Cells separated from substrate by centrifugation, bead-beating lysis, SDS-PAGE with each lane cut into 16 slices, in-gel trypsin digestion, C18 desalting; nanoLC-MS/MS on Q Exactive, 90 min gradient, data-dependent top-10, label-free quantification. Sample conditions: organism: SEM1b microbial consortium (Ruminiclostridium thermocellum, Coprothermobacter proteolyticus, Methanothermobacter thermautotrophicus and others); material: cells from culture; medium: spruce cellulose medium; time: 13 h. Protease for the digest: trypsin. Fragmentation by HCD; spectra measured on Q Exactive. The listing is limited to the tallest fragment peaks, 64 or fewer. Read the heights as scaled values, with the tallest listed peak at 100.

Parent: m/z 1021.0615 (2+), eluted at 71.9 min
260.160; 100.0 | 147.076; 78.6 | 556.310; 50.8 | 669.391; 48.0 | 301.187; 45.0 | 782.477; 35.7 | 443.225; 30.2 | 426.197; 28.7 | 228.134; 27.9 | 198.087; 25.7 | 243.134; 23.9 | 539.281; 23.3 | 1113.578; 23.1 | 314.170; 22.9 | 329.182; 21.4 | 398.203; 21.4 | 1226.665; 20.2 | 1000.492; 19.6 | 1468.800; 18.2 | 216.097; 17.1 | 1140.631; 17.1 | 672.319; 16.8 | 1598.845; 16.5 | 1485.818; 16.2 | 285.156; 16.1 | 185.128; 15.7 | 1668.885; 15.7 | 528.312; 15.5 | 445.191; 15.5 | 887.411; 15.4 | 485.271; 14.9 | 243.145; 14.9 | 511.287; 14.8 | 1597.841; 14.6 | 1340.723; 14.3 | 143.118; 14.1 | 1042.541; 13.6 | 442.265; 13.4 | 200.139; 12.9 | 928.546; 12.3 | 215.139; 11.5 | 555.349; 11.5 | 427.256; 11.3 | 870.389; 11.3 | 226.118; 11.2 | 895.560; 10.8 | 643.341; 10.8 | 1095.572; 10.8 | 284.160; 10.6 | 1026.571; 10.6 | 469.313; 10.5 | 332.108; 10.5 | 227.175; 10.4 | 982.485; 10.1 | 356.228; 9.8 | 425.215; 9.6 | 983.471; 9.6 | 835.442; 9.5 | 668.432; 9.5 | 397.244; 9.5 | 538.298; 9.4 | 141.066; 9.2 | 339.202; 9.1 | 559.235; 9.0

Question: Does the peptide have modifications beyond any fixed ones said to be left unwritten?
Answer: No, none to report.

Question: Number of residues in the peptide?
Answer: Residues: 19.

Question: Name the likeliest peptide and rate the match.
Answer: ASGINLSDEILNKIEAILQ
Assignment confidence: high, 99%

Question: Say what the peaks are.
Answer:
m/z 260.160: y2
m/z 147.076: y1
m/z 556.310: b6
m/z 301.187: a4
m/z 443.225: b5
m/z 426.197: b5-NH3
m/z 228.134: int. IN
m/z 198.087: b3-H2O
m/z 243.134: y2-NH3
m/z 539.281: b6-NH3
m/z 1113.578: b11
m/z 314.170: int. IEA
m/z 329.182: b4
m/z 1000.492: b10
m/z 1468.800: b14
m/z 216.097: b3
m/z 1598.845: b15 M+1
m/z 1485.818: y13
m/z 285.156: int. GIN
m/z 185.128: int. AI
m/z 1668.885: b16
m/z 528.312: a6
m/z 445.191: int. LSDE
m/z 887.411: b9
m/z 485.271: int. NKIE
m/z 243.145: int. NK
m/z 1597.841: b15
m/z 442.265: int. KIEA
m/z 200.139: int. IN-CO
m/z 928.546: y8
m/z 427.256: y4-NH3
m/z 870.389: b9-NH3
m/z 643.341: b7
m/z 1095.572: b11-H2O
m/z 469.313: int. ILNK
m/z 332.108: int. SDE
m/z 227.175: int. IL
m/z 982.485: b10-H2O
m/z 356.228: int. LNK
m/z 425.215: b5-H2O
m/z 983.471: b10-NH3
m/z 538.298: b6-H2O
m/z 141.066: b2-H2O

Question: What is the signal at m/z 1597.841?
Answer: That peak, m/z 1597.841, is b15: the first 15 residues (ASGINLSDEILNKIE), charge 1+.

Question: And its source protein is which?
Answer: Aldo/keto reductase (Cthe_0283, A3DC43, Acetivibrio thermocellus), residues 297 to 315.